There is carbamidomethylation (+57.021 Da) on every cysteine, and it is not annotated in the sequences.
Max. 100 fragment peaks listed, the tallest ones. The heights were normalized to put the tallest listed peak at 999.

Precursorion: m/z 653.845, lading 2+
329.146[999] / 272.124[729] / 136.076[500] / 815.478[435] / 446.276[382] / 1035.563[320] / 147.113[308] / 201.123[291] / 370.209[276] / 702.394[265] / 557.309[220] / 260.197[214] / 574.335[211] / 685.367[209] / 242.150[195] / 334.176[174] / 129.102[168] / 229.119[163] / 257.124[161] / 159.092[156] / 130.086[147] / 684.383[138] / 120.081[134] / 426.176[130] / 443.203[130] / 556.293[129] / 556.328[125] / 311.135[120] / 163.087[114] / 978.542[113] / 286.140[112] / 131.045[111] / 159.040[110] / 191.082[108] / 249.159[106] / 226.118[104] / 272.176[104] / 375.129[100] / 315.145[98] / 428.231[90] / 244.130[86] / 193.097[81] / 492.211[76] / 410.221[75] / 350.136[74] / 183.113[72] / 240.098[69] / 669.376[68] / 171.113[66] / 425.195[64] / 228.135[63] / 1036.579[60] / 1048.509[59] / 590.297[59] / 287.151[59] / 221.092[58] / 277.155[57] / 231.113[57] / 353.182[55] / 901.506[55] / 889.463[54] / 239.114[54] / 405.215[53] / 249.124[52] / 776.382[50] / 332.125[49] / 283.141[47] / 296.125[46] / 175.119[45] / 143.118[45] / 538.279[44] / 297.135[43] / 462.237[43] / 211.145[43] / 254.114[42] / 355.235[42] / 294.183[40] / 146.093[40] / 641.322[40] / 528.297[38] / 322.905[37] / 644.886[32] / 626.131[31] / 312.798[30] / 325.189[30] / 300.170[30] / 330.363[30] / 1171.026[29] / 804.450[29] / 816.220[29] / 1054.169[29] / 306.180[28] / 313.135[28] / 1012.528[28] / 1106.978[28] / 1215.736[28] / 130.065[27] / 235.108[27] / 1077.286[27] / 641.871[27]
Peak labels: b3+ 329.146 | b2+ 272.124 | Imm-Y 136.076 | y6+ 815.478 | y3+ 446.276 | y8+ 1035.563 | y1+ 147.113 | int LQQ 370.209 | y5+ 702.394 | y4-NH3+ 557.309 | y2+ 260.197 | y4+ 574.335 | y5-NH3+ 685.367 | int LQ 242.150 | int LGY 334.176 | y1-H2O+ 129.102 | int QQ 257.124 | Imm-W 159.092 | y1-NH3+ 130.086 | int QQW 443.203 | y4-H2O+ 556.328 | b3-H2O+ 311.135 | y7+ 978.542 | a1+ 131.045 | b1+ 159.040 | int YL-CO 249.159 | int WL-CO 272.176 | int QW 315.145 | int QWL 428.231 | a2+ 244.130 | int GY-CO 193.097 | b4+ 492.211 | int LG 171.113 | int QW-CO 287.151 | int GY 221.092 | int YL 277.155 | int YLQ 405.215 | int LG-CO 143.118 | int GYLQ 462.237 | b2-H2O+ 254.114 | int WL 300.170
Peptide matches:
  (+43.01)-DLGYLQQWLK 99%
Modified residues: carbamylation on the N-terminus | Molecular formula: C61H91N15O17 | Monoisotopic mass: 1305.6717 Da | Intensity explained: 68% | Backbone bonds with an ion: 9 of 9 | Protein's organism: Homo sapiens | Order not fixed by the main ion series: none

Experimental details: The sample is from Homo sapiens. Experimental condition: clinical group: histologically normal; time: adult; material: monocytes; extract: basic reversed-phase peptide fractionation; method: basic reversed-phase fractionation, LTQ Orbitrap Elite; fraction: 03. Digest: trypsin. Acquired with HCD fragmentation.